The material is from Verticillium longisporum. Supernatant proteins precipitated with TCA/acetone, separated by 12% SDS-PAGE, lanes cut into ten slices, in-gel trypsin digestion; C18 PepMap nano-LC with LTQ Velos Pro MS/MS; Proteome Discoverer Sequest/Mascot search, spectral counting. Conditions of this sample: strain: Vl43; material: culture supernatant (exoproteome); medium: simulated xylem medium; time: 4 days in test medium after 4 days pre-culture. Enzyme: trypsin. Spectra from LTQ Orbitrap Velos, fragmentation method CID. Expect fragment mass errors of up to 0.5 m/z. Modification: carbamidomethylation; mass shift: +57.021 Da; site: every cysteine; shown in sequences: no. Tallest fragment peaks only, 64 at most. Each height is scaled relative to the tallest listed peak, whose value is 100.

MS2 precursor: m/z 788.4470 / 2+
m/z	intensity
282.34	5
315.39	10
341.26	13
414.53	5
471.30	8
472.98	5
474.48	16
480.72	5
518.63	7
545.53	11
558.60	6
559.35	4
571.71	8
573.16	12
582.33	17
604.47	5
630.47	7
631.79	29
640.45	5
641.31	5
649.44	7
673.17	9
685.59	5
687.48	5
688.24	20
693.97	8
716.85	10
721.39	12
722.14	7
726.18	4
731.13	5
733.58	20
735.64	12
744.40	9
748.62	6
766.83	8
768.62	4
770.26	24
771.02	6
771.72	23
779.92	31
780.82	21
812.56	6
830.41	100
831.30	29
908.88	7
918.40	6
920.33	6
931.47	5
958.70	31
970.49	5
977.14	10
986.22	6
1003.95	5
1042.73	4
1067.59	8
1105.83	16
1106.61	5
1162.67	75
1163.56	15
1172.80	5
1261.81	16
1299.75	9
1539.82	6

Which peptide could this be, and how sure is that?
NSLVGFKPTVGLTSR
Certainty: very high, 99%

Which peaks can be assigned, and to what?
830.41 (y8+), 1162.67 (y11+), 779.92 (precursor-H2O++), 958.70 (y9+), 631.79 (y12++), 831.30 (y8+ isotope), 733.58 (y7+), 688.24 (y13++), 1261.81 (y12+), 1105.83 (y10+), 1163.56 (y11+ isotope), 573.16 (y11-H2O++), 315.39 (b3+), 471.30 (b5+), 812.56 (y8-H2O+), 414.53 (b4+)

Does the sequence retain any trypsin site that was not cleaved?
The peptide contains none.